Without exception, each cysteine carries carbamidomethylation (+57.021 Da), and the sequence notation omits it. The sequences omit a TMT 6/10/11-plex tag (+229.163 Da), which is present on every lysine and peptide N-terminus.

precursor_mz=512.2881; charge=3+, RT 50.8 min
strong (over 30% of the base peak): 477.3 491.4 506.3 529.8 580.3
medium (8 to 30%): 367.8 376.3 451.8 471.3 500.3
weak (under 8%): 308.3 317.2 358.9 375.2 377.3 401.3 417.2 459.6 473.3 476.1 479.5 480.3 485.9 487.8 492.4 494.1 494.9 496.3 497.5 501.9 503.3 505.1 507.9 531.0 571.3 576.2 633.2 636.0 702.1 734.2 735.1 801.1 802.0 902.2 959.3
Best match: GDDNAVTGVTK
Match confidence: 0.99
PTMs: only the fixed ones; Chemical formula: C59[13C]8H113N15[15N]2O23; Monoisotopic mass: 1533.8404 Da; Bond coverage: 6 of 10; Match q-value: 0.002; Precursor neutral mass: 1533.842 Da
Labelled peaks:
- b9^2+, 529.8
- b10^2+, 580.3
- y2, 477.3
- prec-18^3+, 506.3
- y1, 376.3
- b8-18^2+, 471.3
- b7^2+, 451.8
- y5^2+, 367.8
- b6^2+, 401.3
- b8^2+, 480.3
- b6, 801.1
- y4, 633.2
- y3, 576.2
- b8, 959.3
- y5, 734.2
- y1 isotope, 377.3
- b5, 702.1
- b6 isotope, 802.0
- y5 isotope, 735.1

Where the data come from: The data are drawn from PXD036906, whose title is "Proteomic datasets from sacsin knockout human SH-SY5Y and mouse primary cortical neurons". Biological source: Mus musculus. Protease for the digest: trypsin. Precursor fragmentation: CID. Fragment m/z values are accurate only to about 0.5.